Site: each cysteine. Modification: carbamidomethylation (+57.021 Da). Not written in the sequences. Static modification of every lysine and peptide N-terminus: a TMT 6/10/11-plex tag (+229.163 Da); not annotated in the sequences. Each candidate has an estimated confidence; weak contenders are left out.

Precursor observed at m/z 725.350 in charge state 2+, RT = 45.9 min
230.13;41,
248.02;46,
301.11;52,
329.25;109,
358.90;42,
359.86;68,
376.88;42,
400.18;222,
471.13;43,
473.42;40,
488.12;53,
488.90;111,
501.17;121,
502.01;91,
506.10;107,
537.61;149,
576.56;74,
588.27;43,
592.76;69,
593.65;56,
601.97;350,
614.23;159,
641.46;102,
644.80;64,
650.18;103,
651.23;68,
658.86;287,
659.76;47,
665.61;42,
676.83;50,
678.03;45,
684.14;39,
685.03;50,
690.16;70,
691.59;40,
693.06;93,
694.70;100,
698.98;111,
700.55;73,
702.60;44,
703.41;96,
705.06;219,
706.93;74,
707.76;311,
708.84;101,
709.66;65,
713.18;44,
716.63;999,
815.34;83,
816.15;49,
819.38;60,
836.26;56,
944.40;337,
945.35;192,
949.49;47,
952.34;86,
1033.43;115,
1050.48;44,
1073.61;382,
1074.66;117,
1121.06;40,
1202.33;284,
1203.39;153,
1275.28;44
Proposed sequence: VATLNSEEEND (very strong)
PTMs: only the fixed ones
Chemical formula: C56[13C]4H97N14[15N]O26
Intensity explained: 55%
Cleavages seen: 8 of 10
Specificity: one end was not made by the enzyme
Order not shown by the fragments: N5-S6, N10-D11
Peak annotations:
230.13;41 ?,
248.02;46 y2,
301.11;52 a1,
329.25;109 b1,
358.90;42 y3-H2O,
359.86;68 ?,
376.88;42 y3,
400.18;222 b2,
471.13;43 ?,
473.42;40 a3,
488.12;53 y4-H2O,
488.90;111 y4-NH3,
501.17;121 b3,
502.01;91 ?,
506.10;107 y4,
537.61;149 ?,
576.56;74 ?,
588.27;43 ?,
592.76;69 ?,
593.65;56 ?,
601.97;350 ?,
614.23;159 b4,
641.46;102 ?,
644.80;64 ?,
650.18;103 ?,
651.23;68 ?,
658.86;287 ?,
659.76;47 ?,
665.61;42 ?,
676.83;50 ?,
678.03;45 ?,
684.14;39 ?,
685.03;50 ?,
690.16;70 ?,
691.59;40 ?,
693.06;93 ?,
694.70;100 ?,
698.98;111 ?,
700.55;73 ?,
702.60;44 ?,
703.41;96 ?,
705.06;219 y6-NH3,
706.93;74 ?,
707.76;311 ?,
708.84;101 ?,
709.66;65 ?,
713.18;44 ?,
716.63;999 precursor-H2O^2,
815.34;83 b6,
816.15;49 b6 M+1,
819.38;60 ?,
836.26;56 y7,
944.40;337 b7,
945.35;192 b7 M+1,
949.49;47 ?,
952.34;86 ?,
1033.43;115 y9-NH3,
1050.48;44 y9,
1073.61;382 b8,
1074.66;117 b8 M+1,
1121.06;40 ?,
1202.33;284 b9,
1203.39;153 b9 M+1,
1275.28;44 ?

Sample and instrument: The study covers Homo sapiens and Mus musculus. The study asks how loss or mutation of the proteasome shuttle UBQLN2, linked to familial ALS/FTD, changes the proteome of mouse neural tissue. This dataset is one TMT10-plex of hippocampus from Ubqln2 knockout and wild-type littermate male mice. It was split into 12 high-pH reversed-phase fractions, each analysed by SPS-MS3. Experimental condition: material: hippocampus; tmt channels: Ubqln2 knockout and wild type littermates mixed; method: TMT10-plex SPS-MS3, Orbitrap Fusion; fraction: 11. Digestion enzyme: trypsin. Fragmentation used: CID. Expect fragment mass errors of up to 0.5 m/z.